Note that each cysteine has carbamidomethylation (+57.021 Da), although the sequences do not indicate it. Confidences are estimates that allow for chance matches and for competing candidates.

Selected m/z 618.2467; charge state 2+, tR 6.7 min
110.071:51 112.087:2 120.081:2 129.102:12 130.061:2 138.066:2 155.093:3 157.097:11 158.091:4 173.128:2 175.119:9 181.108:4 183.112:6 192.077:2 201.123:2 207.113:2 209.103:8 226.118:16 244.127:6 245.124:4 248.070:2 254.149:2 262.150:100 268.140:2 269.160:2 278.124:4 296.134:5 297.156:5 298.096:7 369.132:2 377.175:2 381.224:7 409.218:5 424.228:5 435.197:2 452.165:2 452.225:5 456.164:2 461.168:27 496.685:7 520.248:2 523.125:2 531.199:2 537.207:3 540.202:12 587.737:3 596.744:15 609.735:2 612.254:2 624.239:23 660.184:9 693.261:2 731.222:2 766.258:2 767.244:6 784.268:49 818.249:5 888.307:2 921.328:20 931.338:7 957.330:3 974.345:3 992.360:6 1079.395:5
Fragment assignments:
* 110.071 = imm. H
* 112.087 = imm. R-NH3
* 129.102 = a1
* 157.097 = b1
* 158.091 = y1-NH3
* 175.119 = y1
* 181.108 = internal AH-CO
* 209.103 = internal AH
* 226.118 = b2-H2O
* 244.127 = b2
* 245.124 = y2-NH3
* 248.070 = internal CS
* 262.150 = y2
* 278.124 = internal SAH-H2O
* 296.134 = internal SAH
* 297.156 = b3-H2O
* 298.096 = internal HC
* 369.132 = internal AHC
* 377.175 = y3
* 424.228 = a4
* 452.165 = y7-H2O++
* 452.225 = b4
* 456.164 = internal SAHC
* 461.168 = y7++
* 496.685 = y8++
* 523.125 = internal CSCD
* 537.207 = y4
* 540.202 = y9++
* 609.735 = prec-NH3++
* 612.254 = b5
* 624.239 = y5
* 766.258 = y6-H2O
* 767.244 = y6-NH3
* 784.268 = y6
* 921.328 = y7
* 974.345 = b8
* 992.360 = y8
* 1079.395 = y9
Likeliest peptide: [Carbamyl]-LSAHCSCDSR
Posterior probability: 0.99
Modified residues: carbamylation on the N-terminus; Molecular formula: C45H74N18O19S2; Matched intensity: 83%; Observed mass: 1234.479 Da; Residues the ladder does not order: none

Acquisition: The sample originates from Homo sapiens. Conditions of this sample: material: recombinant latency-associated peptide of TGF-beta1. The protein sample was treated with trypsin for digestion. Fragmented using HCD.